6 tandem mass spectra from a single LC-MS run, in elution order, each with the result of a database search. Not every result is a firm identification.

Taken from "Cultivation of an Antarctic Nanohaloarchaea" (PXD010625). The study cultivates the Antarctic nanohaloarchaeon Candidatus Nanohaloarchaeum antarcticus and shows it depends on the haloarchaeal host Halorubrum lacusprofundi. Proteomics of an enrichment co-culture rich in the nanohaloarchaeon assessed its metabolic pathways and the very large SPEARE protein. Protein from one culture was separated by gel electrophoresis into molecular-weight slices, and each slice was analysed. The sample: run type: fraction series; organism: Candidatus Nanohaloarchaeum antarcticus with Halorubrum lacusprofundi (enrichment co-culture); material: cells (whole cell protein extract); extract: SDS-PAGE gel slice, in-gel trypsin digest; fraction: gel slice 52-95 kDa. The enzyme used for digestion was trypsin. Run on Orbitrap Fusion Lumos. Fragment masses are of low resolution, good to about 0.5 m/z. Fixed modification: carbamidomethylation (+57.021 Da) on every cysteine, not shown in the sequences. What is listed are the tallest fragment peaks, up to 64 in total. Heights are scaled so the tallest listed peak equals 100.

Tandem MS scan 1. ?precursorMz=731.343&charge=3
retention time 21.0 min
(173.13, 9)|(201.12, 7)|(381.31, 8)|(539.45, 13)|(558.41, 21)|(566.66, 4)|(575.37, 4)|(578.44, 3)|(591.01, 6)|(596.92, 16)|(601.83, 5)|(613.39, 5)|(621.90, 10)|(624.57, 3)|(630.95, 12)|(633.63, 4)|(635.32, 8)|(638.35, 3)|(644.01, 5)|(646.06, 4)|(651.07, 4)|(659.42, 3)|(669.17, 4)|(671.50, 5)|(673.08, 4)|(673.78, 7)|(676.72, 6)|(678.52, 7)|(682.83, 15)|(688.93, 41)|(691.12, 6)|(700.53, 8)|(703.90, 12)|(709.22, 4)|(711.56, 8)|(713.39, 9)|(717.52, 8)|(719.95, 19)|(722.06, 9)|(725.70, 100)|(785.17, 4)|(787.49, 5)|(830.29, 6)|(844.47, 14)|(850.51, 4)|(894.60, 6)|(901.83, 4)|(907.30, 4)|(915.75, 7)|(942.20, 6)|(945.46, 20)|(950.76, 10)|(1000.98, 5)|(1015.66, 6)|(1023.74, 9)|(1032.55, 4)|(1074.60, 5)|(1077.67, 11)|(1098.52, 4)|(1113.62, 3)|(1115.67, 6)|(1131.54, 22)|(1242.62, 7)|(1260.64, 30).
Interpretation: CEDEGRRPDARPEYVSQK
Reliability: 0.45
Fragment assignments: 539.45 y9++, 558.41 b9++, 596.92 y10++ or y15+++, 635.32 y16+++, 682.83 b17+++, 725.70 precursor-H2O+++, 850.51 y7+, 894.60 y15++, 1023.74 b17++, 1077.67 y9+

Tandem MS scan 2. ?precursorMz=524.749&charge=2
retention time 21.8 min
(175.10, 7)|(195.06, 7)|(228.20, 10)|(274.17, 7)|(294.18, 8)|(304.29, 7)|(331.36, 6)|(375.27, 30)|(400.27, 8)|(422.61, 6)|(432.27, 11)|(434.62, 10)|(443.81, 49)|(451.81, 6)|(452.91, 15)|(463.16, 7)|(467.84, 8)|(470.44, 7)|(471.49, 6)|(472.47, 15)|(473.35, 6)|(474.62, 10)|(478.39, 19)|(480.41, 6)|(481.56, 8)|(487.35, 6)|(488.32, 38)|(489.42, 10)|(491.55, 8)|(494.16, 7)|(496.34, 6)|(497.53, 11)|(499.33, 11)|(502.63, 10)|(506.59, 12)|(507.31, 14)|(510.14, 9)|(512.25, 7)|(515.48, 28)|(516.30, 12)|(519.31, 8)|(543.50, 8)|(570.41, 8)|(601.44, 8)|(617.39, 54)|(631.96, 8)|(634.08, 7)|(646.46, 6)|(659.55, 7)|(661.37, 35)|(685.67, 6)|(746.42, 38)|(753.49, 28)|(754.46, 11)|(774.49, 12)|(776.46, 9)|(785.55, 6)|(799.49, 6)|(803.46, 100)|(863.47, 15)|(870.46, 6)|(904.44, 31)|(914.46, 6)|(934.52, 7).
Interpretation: GSTGEEIAER
Reliability: 0.99
PTMs: none
Elemental formula: C41H69N13O19
Bond coverage: 9 of 9
Fragment assignments: 175.10 y1+, 228.20 b3-H2O+, 304.29 y2+, 375.27 y3+, 432.27 b5+, 443.81 y8-H2O++, 452.91 y8++, 488.32 y4+, 489.42 y4+ iso1, 496.34 y9++, 617.39 y5+, 746.42 y6+, 803.46 y7+, 904.44 y8+

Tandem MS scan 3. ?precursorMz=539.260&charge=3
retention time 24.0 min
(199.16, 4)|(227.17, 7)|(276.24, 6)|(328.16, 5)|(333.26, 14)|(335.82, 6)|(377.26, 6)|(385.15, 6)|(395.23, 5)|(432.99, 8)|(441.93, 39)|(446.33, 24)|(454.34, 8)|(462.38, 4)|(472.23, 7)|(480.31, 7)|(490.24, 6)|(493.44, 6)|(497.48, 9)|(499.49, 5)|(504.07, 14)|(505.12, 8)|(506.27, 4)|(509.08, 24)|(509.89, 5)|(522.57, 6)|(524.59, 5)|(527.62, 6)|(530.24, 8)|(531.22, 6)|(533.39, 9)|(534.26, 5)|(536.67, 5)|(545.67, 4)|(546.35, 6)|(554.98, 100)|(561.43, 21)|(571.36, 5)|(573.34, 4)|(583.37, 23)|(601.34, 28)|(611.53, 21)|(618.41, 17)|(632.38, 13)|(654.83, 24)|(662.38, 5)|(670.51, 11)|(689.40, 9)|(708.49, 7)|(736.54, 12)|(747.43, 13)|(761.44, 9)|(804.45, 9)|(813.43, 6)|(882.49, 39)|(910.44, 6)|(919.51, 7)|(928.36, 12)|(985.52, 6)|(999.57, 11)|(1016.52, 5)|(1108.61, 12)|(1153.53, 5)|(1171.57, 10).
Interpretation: GSYSLPEPDHKETR
Reliability: 0.95
PTMs: none
Elemental formula: C69H106N20O25
Bond coverage: 8 of 13
Fragment assignments: 276.24 y2+, 335.82 y5++, 377.26 b4-H2O+, 395.23 b4+, 441.93 y7++, 490.24 b5-H2O+, 497.48 y8-H2O++, 533.39 y4+, 554.98 y9++, 611.53 y10++, 654.83 y11++, 670.51 y5+, 736.54 y12++, 813.43 b8-H2O+, 882.49 y7+, 1108.61 y9+

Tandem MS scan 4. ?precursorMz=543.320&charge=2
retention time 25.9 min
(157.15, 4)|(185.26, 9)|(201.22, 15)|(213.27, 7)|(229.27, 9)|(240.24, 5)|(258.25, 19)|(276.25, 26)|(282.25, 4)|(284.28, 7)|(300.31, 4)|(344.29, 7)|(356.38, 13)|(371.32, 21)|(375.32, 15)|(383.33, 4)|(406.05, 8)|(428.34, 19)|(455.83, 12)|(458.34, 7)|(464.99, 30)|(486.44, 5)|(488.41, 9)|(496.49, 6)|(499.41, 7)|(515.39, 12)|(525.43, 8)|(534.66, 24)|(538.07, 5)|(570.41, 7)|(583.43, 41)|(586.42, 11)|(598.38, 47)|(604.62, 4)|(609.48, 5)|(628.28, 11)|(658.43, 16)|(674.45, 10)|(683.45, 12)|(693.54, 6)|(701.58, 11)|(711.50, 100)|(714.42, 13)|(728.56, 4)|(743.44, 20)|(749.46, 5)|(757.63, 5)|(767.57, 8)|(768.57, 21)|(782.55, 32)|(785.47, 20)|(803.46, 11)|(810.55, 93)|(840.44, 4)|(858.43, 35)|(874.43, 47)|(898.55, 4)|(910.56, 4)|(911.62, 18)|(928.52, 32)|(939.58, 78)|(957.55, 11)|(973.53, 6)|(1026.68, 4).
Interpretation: RGVDAVLVEK
Reliability: 0.95
PTMs: none
Elemental formula: C47H84N14O15
Bond coverage: 6 of 9
Fragment assignments: 258.25 y2-H2O+, 276.25 y2+, 356.38 b7++, 375.32 y3+, 428.34 b4+, 488.41 y4+, 499.41 b5+, 534.66 precursor-H2O++, 598.38 b6+, 658.43 y6+, 683.45 a7+, 693.54 b7-H2O+, 711.50 b7+, 810.55 b8+, 911.62 y9-H2O+ or a9+, 939.58 b9+

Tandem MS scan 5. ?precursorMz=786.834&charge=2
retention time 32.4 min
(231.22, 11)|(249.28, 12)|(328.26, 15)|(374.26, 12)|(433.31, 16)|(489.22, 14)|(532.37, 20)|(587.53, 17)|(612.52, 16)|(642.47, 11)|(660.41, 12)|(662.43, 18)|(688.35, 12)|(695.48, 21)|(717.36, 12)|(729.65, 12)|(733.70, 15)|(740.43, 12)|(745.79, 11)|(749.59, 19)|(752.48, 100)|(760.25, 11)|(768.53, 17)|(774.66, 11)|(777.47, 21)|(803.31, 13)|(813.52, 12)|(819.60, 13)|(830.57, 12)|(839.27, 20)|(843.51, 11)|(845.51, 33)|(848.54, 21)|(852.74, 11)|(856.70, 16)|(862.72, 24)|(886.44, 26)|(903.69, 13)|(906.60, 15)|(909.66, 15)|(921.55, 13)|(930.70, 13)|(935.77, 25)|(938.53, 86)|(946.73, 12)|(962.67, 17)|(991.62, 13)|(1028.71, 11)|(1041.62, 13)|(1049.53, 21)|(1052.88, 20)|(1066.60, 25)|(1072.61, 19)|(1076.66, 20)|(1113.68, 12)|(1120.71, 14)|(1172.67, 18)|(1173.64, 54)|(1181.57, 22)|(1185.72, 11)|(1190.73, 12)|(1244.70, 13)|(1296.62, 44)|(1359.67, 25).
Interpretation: EFDDQWGYVEER
Reliability: 0.99
PTMs: none
Elemental formula: C70H93N17O25
Bond coverage: 8 of 11
Fragment assignments: 249.28 a2+, 374.26 b3-H2O+, 433.31 y3+, 489.22 b4-H2O+, 532.37 y4+, 695.48 y5+, 752.48 y6+, 803.31 b6-H2O+, 938.53 y7+, 1041.62 b8+, 1049.53 y8-NH3+, 1066.60 y8+, 1181.57 y9+, 1296.62 y10+

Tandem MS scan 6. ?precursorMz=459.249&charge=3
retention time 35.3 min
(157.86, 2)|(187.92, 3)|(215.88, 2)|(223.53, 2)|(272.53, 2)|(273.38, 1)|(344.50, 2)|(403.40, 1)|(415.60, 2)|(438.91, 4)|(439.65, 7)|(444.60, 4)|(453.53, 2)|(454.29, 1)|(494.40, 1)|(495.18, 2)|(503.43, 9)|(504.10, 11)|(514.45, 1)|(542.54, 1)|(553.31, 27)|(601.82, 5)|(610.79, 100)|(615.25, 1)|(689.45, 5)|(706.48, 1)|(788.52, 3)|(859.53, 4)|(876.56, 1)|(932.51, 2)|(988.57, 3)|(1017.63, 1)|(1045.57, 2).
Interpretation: GVDVEAVFDRIR
Reliability: 0.98
PTMs: none
Elemental formula: C60H98N18O19
Bond coverage: 5 of 11
Fragment assignments: 438.91 y7++, 444.60 y3+, 503.43 y8++, 553.31 y9++, 610.79 y10++, 689.45 y5-NH3+, 788.52 y6-NH3+